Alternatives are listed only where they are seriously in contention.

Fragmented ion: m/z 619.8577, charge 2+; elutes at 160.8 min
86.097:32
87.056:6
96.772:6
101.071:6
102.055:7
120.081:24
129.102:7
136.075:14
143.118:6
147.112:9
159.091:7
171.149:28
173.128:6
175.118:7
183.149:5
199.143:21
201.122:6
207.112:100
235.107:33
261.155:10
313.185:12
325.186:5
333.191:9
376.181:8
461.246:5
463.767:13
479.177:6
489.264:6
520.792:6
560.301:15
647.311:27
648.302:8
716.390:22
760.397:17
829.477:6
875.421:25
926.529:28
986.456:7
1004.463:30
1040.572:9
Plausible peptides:
#1 VVNPLGVAID[Carbamidomethyl]GK 40%
#2 anything else 60%
Fragment ions: imm(L/I) 86.097; imm(N) 87.056; y(1)-H2O 129.102; y(1) 147.112; a(2) 171.149; b(2) 199.143; b(3) 313.185; internal NPL 325.186; y(3) 376.181; y(9)++ 463.767; y(4) 489.264; y(10)++ 520.792; y(5) 560.301; y(7) 716.390; y(8) 829.477; y(9) 926.529; y(10) 1040.572

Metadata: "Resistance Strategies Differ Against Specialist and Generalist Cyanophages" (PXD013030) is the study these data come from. Sample details: organism: Synechococcus; treatment: cyanophage infection. Enzyme: trypsin. The peptide ions were fragmented by HCD; the mass spectrometer was Q Exactive.